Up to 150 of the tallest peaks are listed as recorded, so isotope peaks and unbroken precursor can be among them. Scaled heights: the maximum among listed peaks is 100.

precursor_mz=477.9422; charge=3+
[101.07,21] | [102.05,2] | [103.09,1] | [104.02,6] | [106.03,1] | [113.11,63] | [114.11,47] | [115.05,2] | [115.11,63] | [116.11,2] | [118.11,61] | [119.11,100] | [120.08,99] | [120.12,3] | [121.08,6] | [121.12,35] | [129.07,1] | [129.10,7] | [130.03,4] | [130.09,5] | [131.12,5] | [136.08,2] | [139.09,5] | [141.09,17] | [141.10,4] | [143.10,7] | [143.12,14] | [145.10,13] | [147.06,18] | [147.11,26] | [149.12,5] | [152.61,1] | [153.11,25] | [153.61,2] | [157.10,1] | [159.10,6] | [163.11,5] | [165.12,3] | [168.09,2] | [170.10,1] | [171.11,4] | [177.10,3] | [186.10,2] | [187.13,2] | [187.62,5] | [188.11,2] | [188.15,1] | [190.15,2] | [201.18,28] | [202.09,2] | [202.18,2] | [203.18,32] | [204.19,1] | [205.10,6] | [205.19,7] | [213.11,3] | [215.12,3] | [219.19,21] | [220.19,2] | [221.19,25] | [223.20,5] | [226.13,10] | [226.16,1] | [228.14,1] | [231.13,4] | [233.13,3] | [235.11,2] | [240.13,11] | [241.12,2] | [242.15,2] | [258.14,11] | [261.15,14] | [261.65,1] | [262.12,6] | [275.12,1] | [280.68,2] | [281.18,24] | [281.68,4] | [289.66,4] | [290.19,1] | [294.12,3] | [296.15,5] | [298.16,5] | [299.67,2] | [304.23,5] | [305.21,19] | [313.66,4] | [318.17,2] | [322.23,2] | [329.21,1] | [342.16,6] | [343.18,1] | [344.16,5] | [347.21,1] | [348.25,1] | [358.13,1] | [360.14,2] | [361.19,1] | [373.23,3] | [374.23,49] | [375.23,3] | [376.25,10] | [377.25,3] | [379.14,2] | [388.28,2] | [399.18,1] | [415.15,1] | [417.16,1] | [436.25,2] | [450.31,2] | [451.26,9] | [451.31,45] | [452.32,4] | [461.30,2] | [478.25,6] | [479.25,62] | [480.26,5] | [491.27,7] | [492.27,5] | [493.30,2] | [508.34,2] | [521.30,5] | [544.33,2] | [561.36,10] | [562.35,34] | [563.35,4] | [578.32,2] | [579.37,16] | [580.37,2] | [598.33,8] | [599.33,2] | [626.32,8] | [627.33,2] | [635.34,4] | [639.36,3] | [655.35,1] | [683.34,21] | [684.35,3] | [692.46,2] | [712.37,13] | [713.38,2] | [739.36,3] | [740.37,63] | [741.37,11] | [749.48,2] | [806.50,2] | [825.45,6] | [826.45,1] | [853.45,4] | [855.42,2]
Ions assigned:
imm(Q) 101.07
reporter 113.11
reporter 114.11
reporter 115.11
reporter 116.11
reporter 118.11
reporter 119.11
reporter 120.12
reporter 121.12
y1++ 226.16
FGG internal 262.12
y2++ 290.19
a1 451.26
y1 451.31
y2-H2O 561.36
y2-NH3 562.35
y2-NH3 M+1 563.35
y2 579.37
y2 M+1 580.37
a2 598.33
a2 M+1 599.33
b2 626.32
b2 M+1 627.33
a3 655.35
b3 683.34
b3 M+1 684.35
y3 692.46
a4 712.37
a4 M+1 713.38
b4 740.37
b4 M+1 741.37
y4 749.48
y5 806.50
a5 825.45
a5 M+1 826.45
b5 853.45
First choice: (+304.21)-C(+71.04)FGGLQK(+304.21), low, 60%
Precursor neutral mass: 1430.805 Da

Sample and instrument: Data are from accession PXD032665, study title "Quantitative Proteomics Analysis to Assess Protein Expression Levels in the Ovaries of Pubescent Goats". The sample was sourced from Capra hircus. Recorded for this sample: strain: Anhui white goat; material: ovary; itraq mix: prepubertal and pubertal ovaries. Proteins were subjected to digestion with trypsin. Mass spectrometer: Q Exactive HF.